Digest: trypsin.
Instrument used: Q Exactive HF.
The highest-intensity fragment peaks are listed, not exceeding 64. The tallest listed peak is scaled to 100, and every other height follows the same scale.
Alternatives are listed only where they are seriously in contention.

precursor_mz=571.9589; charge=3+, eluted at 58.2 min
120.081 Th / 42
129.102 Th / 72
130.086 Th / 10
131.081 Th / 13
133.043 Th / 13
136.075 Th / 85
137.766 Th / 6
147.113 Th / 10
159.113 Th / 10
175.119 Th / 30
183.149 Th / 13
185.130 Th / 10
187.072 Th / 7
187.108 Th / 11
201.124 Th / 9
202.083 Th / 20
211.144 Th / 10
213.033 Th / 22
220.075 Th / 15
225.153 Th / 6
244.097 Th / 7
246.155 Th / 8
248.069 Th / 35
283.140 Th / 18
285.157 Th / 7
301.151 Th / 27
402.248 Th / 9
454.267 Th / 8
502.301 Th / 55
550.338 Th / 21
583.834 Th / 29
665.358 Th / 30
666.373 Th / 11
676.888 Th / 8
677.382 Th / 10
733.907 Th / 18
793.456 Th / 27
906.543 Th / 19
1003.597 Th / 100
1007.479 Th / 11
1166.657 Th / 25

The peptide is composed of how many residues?
Residue count: 14.

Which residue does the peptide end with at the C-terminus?
Arginine, symbol R.

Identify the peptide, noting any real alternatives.
SC(cam)NSVYPLKDVYIR - 99%

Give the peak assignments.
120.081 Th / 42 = unknown
129.102 Th / 72 = unknown
130.086 Th / 10 = unknown
131.081 Th / 13 = unknown
133.043 Th / 13 = C(cam) immonium
136.075 Th / 85 = Y immonium
137.766 Th / 6 = unknown
147.113 Th / 10 = unknown
159.113 Th / 10 = internal SV-CO
175.119 Th / 30 = y1
183.149 Th / 13 = internal PL-CO
185.130 Th / 10 = unknown
187.072 Th / 7 = unknown
187.108 Th / 11 = internal SV
201.124 Th / 9 = unknown
202.083 Th / 20 = internal NS
211.144 Th / 10 = internal PL
213.033 Th / 22 = unknown
220.075 Th / 15 = a2
225.153 Th / 6 = unknown
244.097 Th / 7 = unknown
246.155 Th / 8 = unknown
248.069 Th / 35 = b2
283.140 Th / 18 = internal NSV-H2O
285.157 Th / 7 = unknown
301.151 Th / 27 = internal NSV
402.248 Th / 9 = unknown
454.267 Th / 8 = internal PLKD
502.301 Th / 55 = y8²⁺
550.338 Th / 21 = y4
583.834 Th / 29 = y9²⁺
665.358 Th / 30 = y5
666.373 Th / 11 = unknown
676.888 Th / 8 = y11²⁺
677.382 Th / 10 = unknown
733.907 Th / 18 = y12²⁺
793.456 Th / 27 = y6
906.543 Th / 19 = y7
1003.597 Th / 100 = y8
1007.479 Th / 11 = unknown
1166.657 Th / 25 = y9

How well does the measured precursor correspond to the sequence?
Theoretical m/z = 571.9591, thus error = -0.4 ppm.